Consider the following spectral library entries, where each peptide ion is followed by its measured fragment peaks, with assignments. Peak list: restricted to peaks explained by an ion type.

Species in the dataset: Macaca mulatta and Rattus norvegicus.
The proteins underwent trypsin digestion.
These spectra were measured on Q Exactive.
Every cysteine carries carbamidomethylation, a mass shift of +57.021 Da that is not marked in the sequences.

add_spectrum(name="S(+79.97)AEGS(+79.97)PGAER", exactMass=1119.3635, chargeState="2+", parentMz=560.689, mz=[84.045, 102.055, 141.066, 175.118, 187.071, 211.048, 239.043, 270.108, 299.650, 304.162, 327.131, 328.162, 368.084, 375.199, 432.221, 494.133, 511.702, 512.255, 529.272, 598.295, 655.314, 753.286, 784.356], intensity=[4, 12, 24, 18, 2, 3, 9, 100, 5, 9, 9, 12, 16, 3, 20, 5, 14, 3, 92, 16, 96, 14, 15], assignment=["Imm-E-H2O", "Imm-E", "b2-H3PO4", "y1", "internal EG", "a2", "b2", "b3-H3PO4", "y6-H3PO4++", "y2", "b4-H3PO4", "y7-H3PO4++", "b3", "y3", "y4", "b5-H3PO4", "prec-H3PO4++", "y5-NH3", "y5", "y6-H3PO4", "y7-H3PO4", "y7", "y8-H3PO4"])
Certainty: confident

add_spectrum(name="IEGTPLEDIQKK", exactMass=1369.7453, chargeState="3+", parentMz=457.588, mz=[102.055, 129.102, 130.086, 147.112, 215.139, 243.133, 275.206, 485.779, 631.380, 760.417, 873.499, 970.548], intensity=[30, 100, 28, 42, 45, 21, 6, 38, 9, 28, 17, 19], assignment=["Imm-E", "y1-H2O", "y1-NH3", "y1", "a2", "b2", "y2", "y8++", "y5", "y6", "y7", "y8"])
Certainty: confident

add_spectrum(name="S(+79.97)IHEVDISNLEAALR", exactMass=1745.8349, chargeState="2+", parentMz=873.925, mz=[173.128, 175.118, 201.122, 215.138, 243.133, 267.108, 320.170, 418.146, 430.274, 449.212, 481.200, 547.188, 548.280, 559.315, 646.261, 663.305, 672.398, 733.880, 776.386, 786.444, 824.932, 977.466, 986.558, 1101.585, 1200.652, 1311.685, 1312.678, 1329.694], intensity=[5, 16, 8, 17, 5, 15, 76, 10, 15, 47, 5, 8, 19, 5, 4, 30, 5, 26, 11, 10, 100, 4, 34, 56, 50, 5, 5, 61], assignment=["internal IS-CO", "y1", "internal IS", "internal LE-CO", "internal LE", "internal HE", "b3-H3PO4", "b3", "y4", "b4-H3PO4", "b8++", "b4", "b5-H3PO4", "y5", "b5", "b6-H3PO4", "y6", "y13++", "b7-H3PO4", "y7", "prec-H3PO4++", "b9-H3PO4", "y9", "y10", "y11", "y12-H2O", "y12-NH3", "y12"])
Certainty: confident

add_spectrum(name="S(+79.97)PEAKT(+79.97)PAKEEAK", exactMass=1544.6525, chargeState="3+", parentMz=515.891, mz=[129.102, 130.086, 147.112, 167.081, 199.108, 200.139, 218.149, 227.103, 296.124, 298.139, 329.181, 347.191, 377.704, 386.713, 428.231, 458.225, 460.226, 476.236, 483.230, 495.255, 527.796, 555.275, 576.786, 592.316, 604.331, 626.314, 632.304, 640.844, 675.364, 754.409, 772.420, 855.454], intensity=[100, 20, 29, 16, 7, 33, 52, 5, 81, 6, 7, 6, 4, 39, 38, 11, 12, 14, 22, 15, 22, 7, 23, 10, 21, 8, 7, 8, 10, 7, 32, 25], assignment=["y1-H2O", "y1-NH3", "y1", "b2-H3PO4", "internal PE-CO", "y2-H2O", "y2", "internal PE", "b3-H3PO4", "internal PEA", "y3-H2O", "y3", "y7-H2O++", "y7++", "y8-H3PO4++", "y4-H2O", "y12+++", "y4", "prec-H3PO4+++", "b5-H3PO4", "y10-H3PO4++", "internal PAKEE", "y10++", "y11-H3PO4++", "y5", "internal PAKEEA", "y11-H2O++", "y12-H3PO4++", "y6", "y7-H2O", "y7", "y8-H3PO4"])
Certainty: confident

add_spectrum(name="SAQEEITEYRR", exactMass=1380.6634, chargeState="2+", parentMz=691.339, mz=[101.071, 102.055, 112.086, 131.081, 159.076, 175.119, 197.127, 215.138, 230.112, 258.105, 287.135, 419.230, 477.257, 483.750, 494.279, 527.206, 545.215, 548.270, 606.298, 682.334, 682.820, 707.343, 724.373, 820.418, 837.450, 949.465, 966.478, 1078.503, 1095.526, 1207.541], intensity=[82, 12, 9, 40, 42, 100, 26, 13, 31, 15, 21, 10, 10, 26, 34, 12, 13, 9, 14, 11, 30, 49, 23, 32, 13, 30, 27, 32, 14, 11], assignment=["Imm-Q", "Imm-E", "Imm-R-NH3", "a2", "b2", "y1", "internal IT-H2O", "internal IT", "internal QE-CO", "internal QE", "b3", "y6++", "y3-NH3", "y7++", "y3", "b5-H2O", "b5", "y8++", "y4-NH3", "prec-H2O++", "prec-NH3++", "y5-NH3", "y5", "y6-NH3", "y6", "y7-NH3", "y7", "y8-NH3", "y8", "b10"])
Certainty: confident